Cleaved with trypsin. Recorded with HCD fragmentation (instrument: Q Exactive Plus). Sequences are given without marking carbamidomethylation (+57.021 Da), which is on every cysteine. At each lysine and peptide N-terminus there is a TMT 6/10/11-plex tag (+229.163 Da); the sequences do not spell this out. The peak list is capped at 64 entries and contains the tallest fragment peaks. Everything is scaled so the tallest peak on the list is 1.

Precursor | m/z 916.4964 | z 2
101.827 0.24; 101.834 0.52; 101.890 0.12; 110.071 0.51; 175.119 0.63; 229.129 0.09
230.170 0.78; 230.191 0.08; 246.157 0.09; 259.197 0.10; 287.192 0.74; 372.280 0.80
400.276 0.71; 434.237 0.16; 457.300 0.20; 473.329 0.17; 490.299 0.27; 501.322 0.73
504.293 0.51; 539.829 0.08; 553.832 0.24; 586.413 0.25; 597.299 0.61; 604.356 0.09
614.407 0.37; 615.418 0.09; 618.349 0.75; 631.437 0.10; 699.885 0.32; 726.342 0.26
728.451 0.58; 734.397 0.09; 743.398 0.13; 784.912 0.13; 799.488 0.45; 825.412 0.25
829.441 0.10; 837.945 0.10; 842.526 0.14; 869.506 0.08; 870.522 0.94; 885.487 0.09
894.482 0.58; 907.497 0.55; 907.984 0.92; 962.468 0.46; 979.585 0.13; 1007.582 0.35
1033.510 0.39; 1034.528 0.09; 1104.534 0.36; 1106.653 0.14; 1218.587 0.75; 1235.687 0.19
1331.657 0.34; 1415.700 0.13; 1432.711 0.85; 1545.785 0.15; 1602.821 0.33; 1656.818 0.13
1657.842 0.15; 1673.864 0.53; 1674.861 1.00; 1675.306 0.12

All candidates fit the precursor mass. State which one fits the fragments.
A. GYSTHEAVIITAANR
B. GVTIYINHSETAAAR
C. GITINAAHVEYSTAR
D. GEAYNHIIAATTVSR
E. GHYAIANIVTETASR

GITINAAHVEYSTAR (C). Totals of matched b and y ions: 5 for A, 6 for B, 29 for C, 5 for D and 7 for E.

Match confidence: high, 99%
Assignments:
H immonium 110.071
y1 175.119
y2-NH3 229.129
whole tag 230.170
y2 246.157
a1 259.197
b1 287.192
a2 372.280
b2 400.276
y4 434.237
a3 473.329
b3 501.322
b8^2+ 504.293
b9^2+ 553.832
a4 586.413
y5 597.299
b4 614.407
b10^2+ 618.349
b11^2+ 699.885
y6 726.342
b5 728.451
b12-H2O^2+ 734.397
b12^2+ 743.398
b13-H2O^2+ 784.912
b6 799.488
y7 825.412
b14^2+ 829.441
a7 842.526
b7 870.522
p-H2O^2+ 907.497
p-NH3^2+ 907.984
y8 962.468
a8 979.585
b8 1007.582
y9 1033.510
y10 1104.534
b9 1106.653
y11 1218.587
b10 1235.687
y12 1331.657
y13-NH3 1415.700
y13 1432.711
y14 1545.785